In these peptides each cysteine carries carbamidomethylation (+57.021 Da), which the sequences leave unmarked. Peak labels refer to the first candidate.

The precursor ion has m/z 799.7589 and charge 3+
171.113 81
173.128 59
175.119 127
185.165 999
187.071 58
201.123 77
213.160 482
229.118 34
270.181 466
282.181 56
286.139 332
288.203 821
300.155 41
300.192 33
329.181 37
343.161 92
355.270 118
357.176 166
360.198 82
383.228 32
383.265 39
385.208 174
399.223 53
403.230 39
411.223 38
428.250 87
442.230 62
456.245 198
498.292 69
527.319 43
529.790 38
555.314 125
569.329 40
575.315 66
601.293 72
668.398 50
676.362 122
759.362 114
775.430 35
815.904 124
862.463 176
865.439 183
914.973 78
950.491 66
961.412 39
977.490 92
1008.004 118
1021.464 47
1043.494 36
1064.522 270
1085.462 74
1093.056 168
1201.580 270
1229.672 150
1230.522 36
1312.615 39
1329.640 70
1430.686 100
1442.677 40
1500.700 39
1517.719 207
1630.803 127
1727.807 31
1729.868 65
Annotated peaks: 175.119 y1 +R; 288.203 y2 +L; 403.230 y3 +D; 575.315 y5 +TA; 676.362 y6 +T; 775.430 y7 +V; 862.463 y8 +S; 977.490 y9 +D; 1064.522 y10 +S; 1201.580 y11 +H; 601.293 y11++; 1329.640 y12 +Q; 1430.686 y13 +T; 1517.719 y14 +S; 759.362 y14++; 1630.803 y15 +L; 815.904 y15++; 1729.868 y16 +V; 865.439 y16++; 914.973 y17++ +V; 950.491 y18++ +A; 1008.004 y19++ +D; 1093.056 y21++ +GI; 213.160 b2 +IV; 270.181 b3 +G; 383.265 b4 +I; 498.292 b5 +D; 569.329 b6 +A; 668.398 b7 +V; 1312.615 y12-NH3; 1500.700 y14-NH3; 185.165 a2; 355.270 a4; 171.113 int(GI); 173.128 int(LS-CO); 187.071 int(DA); 201.123 int(LS); 229.118 int(ID); 282.181 int(VLS-H2O); 286.139 int(GID); 300.155 int(IDA); 300.192 int(VLS); 357.176 int(GIDA); 385.208 int(VGID); 399.223 int(IDAV)
Rank 1: IVGIDAVVLSTQHSDSVTTADLR
Est. probability: 0.99
Molecular formula: C102H173N29O37; Mass error: +0.1 ppm; From protein: S-adenosylmethionine synthase (metK, B6EMV8); Protein positions: 178-200; Taxon: Aliivibrio salmonicida

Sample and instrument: The sample was sourced from Aliivibrio salmonicida LFI1238. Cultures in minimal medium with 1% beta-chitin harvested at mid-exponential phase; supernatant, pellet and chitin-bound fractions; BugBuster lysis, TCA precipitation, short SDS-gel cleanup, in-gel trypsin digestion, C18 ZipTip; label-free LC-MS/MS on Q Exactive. Experimental condition: strain: LFI1238; medium: minimal medium with 1% beta-chitin as sole carbon source; time: mid-exponential phase. Enzyme used for proteolysis: trypsin. The mass spectrometer used was Q Exactive, with HCD as the fragmentation method.